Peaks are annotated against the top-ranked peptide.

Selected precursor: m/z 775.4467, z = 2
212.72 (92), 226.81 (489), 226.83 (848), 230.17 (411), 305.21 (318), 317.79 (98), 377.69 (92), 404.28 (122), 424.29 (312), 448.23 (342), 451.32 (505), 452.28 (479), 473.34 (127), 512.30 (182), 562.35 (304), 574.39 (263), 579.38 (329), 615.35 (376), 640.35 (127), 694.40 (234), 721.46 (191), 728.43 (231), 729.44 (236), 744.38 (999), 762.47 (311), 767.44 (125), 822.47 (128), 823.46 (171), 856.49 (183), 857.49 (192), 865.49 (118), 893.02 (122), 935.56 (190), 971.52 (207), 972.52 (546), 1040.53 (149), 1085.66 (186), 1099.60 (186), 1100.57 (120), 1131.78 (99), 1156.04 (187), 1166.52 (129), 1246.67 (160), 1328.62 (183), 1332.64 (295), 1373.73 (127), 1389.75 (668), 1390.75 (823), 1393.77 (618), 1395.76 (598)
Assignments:
451.32	y1 +K[+304.2071]
579.38	y2 +Q
694.40	y3 +D
822.47	y4 +Q
935.56	y5 +L
452.28	b1 +[+304.2071]-F
615.35	b2 +Y
728.43	b3 +L
856.49	b4 +Q
971.52	b5 +D
562.35	y2-NH3
424.29	a1
305.21	tag ion
857.49	b4 isotope
Top hit: [+304.2071]-FYLQDQK[+304.2071] (confidence 0.99)
Modified residues: a TMTpro tag on the N-terminus and a TMTpro tag on K7 | Elemental formula: C60[13C]14H114N12[15N]4O19 | Monoisotopic mass: 1548.8797 Da | Mass error: -0.6 ppm | Intensity explained: 27% | Bond coverage: 6 of 6 | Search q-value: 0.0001 | Organism: Bdellovibrio bacteriovorus

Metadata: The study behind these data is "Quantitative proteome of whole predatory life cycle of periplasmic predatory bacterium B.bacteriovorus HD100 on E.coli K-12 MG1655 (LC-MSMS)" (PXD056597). The analysed material came from Bdellovibrio bacteriovorus HD100. Cell pellets boiled in SDS/DTT, SP3 cleanup, trypsin digestion, TMTpro 18-plex labelling with pooled reference, high-pH reversed-phase prefractionation into 9 pools, nano-LC C18 DDA on Orbitrap with HCD. Proteins were digested with trypsin. Analysis was carried out on Orbitrap Fusion Lumos.